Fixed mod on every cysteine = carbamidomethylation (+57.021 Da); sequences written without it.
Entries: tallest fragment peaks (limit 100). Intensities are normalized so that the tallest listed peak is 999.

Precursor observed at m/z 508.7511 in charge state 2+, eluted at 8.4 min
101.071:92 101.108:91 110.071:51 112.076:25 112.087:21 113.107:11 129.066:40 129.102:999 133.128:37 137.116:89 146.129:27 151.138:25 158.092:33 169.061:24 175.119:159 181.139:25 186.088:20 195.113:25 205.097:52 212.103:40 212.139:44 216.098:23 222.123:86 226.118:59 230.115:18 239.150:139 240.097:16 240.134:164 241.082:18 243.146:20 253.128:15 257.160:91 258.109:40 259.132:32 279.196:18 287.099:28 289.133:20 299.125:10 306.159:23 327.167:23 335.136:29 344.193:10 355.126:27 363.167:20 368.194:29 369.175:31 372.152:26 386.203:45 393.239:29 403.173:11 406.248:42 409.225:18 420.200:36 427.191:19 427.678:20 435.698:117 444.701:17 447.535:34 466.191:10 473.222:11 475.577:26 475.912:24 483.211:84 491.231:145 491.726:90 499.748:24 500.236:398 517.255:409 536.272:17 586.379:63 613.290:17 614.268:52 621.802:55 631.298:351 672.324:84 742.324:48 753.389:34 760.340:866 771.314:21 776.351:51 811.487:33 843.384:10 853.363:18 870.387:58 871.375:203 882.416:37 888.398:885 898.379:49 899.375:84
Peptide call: KQENPNMR
Certainty: 0.99
Chemical formula: C40H69N15O14S
Precursor mass error: +0.7 ppm
Explained intensity: 60%
Source protein: Coiled-coil domain-containing protein 124 (CCDC124, Q96CT7)
Location: 185-192
Species: Homo sapiens
Ion assignments:
888.398,y7+
760.340,y6+
517.255,y4+
500.236,parent-NH3++
631.298,y5+
871.375,y7-NH3+
240.134,b2-NH3+
175.119,y1+
239.150,b2-H2O+
435.698,y7-H2O++
101.071,immonium Q
257.160,b2+
101.108,a1+
870.387,y7-H2O+
614.268,y5-NH3+
742.324,y6-H2O+
386.203,b3+
258.109,int QE
212.103,int NP
420.200,y3+
158.092,y1-NH3+
259.132,y4++
369.175,b3-NH3+
368.194,b3-H2O+
372.152,int QEN
499.748,parent-H2O++
306.159,y2+
112.087,immonium R-NH3
289.133,y2-NH3+
230.115,int QE-CO
444.701,y7++
240.097,int QE-H2O
403.173,y3-NH3+

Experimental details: The sample originates from Homo sapiens. Sample conditions: extract: whole proteome; method: triplex SILAC (light/medium/heavy), basic reversed-phase fractionation, Q Exactive; silac mix: light lenalidomide 1 uM, medium lenalidomide 10 uM, heavy DMSO; fraction: 04. The technique used to fragment the peptides was HCD.